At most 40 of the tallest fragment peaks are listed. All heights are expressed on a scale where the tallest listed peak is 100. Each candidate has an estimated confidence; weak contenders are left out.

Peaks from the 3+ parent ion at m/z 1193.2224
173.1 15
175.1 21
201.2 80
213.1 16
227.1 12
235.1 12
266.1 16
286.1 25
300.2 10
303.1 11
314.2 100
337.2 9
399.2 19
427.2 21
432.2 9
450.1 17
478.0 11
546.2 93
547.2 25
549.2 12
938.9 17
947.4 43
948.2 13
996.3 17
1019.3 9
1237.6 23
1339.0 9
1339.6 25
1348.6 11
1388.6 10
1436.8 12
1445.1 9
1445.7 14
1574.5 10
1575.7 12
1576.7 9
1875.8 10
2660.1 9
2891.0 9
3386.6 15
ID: AEIIVYPDAGHAFNADYRPSYHAASAEDGWQR - very likely
PTMs: none
Chemical formula: C160H225N45O50
Monoisotopic mass: 3576.6447 Da
Matched intensity: 71%
Protein match: Putative carboxymethylenebutenolidase (ysgA, Q8X8L4)
Residues whose order the peaks leave open: A1-E2, V5-Y6, P7-D8, A9-A12, F13-D16, Y17-R18, P19-A23, A24-D28, G29-W30
Peak labels: [(173.1, "a2"), (175.1, "y1"), (201.2, "b2"), (286.1, "a3 or y2-NH3"), (303.1, "y2"), (314.2, "b3"), (399.2, "a4"), (427.2, "b4"), (546.2, "y4"), (547.2, "y4 isotope"), (938.9, "y16-NH3(2+) or y16-H2O(2+)"), (947.4, "y16(2+)"), (996.3, "y17-NH3(2+) or y17-H2O(2+)"), (1019.3, "y9"), (1237.6, "b12"), (1339.6, "y24(2+)"), (1445.1, "y26(2+)"), (1574.5, "y14"), (1875.8, "y16-H2O"), (2660.1, "y24-NH3")]

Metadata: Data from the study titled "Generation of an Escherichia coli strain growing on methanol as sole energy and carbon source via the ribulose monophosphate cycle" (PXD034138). The sample was sourced from Escherichia coli. The sample: material: cells. The protein sample was treated with trypsin for digestion. Spectrometer: Orbitrap Fusion Lumos. Fragment tolerance: 0.5 m/z.